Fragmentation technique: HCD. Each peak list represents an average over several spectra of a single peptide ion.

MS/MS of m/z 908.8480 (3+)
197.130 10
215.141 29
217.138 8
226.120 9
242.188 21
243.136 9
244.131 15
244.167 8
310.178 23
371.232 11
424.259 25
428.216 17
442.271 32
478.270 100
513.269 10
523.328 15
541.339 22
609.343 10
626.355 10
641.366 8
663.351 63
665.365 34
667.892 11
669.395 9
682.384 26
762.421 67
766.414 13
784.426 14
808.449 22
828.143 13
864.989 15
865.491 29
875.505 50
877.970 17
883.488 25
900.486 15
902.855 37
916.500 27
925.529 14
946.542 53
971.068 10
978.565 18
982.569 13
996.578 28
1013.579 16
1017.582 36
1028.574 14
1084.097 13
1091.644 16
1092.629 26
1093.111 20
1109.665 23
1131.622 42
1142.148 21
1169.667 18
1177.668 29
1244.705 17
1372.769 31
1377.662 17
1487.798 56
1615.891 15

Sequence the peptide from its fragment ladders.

Precursor m/z 908.8480, charge 3+, neutral mass 2723.522 Da.

Stepping through the y ions from the C-terminus, beginning from water plus a proton (19.018):
y2 310.178: +291.160 = a gap that may be K + Y (this step gives no order)
y4 478.270: +168.092 = a gap that may be A + P (this step gives no order)
y6 663.351: +185.081 = a gap that may be A + N, or G + Q (this step gives no order)
y7 762.421: +99.070 = V
y8 875.505: +113.084 = L/I
y9 946.542: +71.037 = A
y10 1017.582: +71.040 = A
y11 1131.622: +114.040 = N
y12 1244.705: +113.083 = L/I
y? 1372.769: +128.064 = a gap that may be Q, or A + G (this step gives no order)
y? 1487.798: +115.029 = maybe D
y? 1615.891: +128.093 = K
The gap from the last y ion to the whole peptide (MH+) is 1108.64, which corresponds to a gap, left open

The b ladder begins at 1.007 (a proton) and is read from the N-terminus:
b2 243.136: +242.129 = a gap that may be E + L/I, or K + N (this step gives no order)
b3 371.232: +128.096 = K
b4 442.271: +71.039 = A
b5 541.339: +99.068 = V
b6 669.395: +128.056 = Q
b7 784.426: +115.031 = D
b8 883.488: +99.062 = V
b9 996.578: +113.090 = L/I
b10 1109.665: +113.087 = L/I

Together the steps give [242.129]KAVQDVLLK[115.029][128.064]LNAALV[185.081][168.092][291.160], with each open stretch written as its mass. Any L could be I.

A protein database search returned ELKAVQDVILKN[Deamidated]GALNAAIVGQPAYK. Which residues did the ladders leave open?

- EL: calculated 242.127, observed 242.129
- N[Deamidated]: calculated 115.027, observed 115.029
- GA: calculated 128.059, observed 128.064
- GQ: calculated 185.080, observed 185.081
- PA: calculated 168.090, observed 168.092
- YK: calculated 291.158, observed 291.160
Calculated mass 2723.522 Da; observed 2723.522 Da.

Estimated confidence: near certain, 99%
Explained peaks:
- 215.141: a2
- 226.120: int(QP)
- 242.188: int(LK)
- 243.136: b2
- 244.131: int(KN[Deamidated])
- 310.178: y2
- 371.232: b3
- 424.259: b4-H2O
- 442.271: b4
- 478.270: y4
- 523.328: b5-H2O
- 541.339: b5
- 663.351: y6
- 667.892: b12-H2O(2+)
- 669.395: b6
- 762.421: y7
- 766.414: b7-H2O
- 784.426: b7
- 808.449: y16(2+)
- 828.143: y24(3+)
- 864.989: y17(2+)
- 865.491: b8-H2O
- 875.505: y8
- 883.488: b8
- 902.855: precursor-H2O(3+)
- 925.529: b18(2+)
- 946.542: y9
- 971.068: y19(2+)
- 978.565: b9-H2O
- 996.578: b9
- 1017.582: y10
- 1028.574: y20(2+)
- 1084.097: y21-NH3(2+)
- 1091.644: b10-H2O
- 1109.665: b10
- 1131.622: y11
- 1142.148: y22(2+)
- 1177.668: y23(2+)
- 1244.705: y12
- 1372.769: y14
- 1487.798: y15
- 1615.891: y16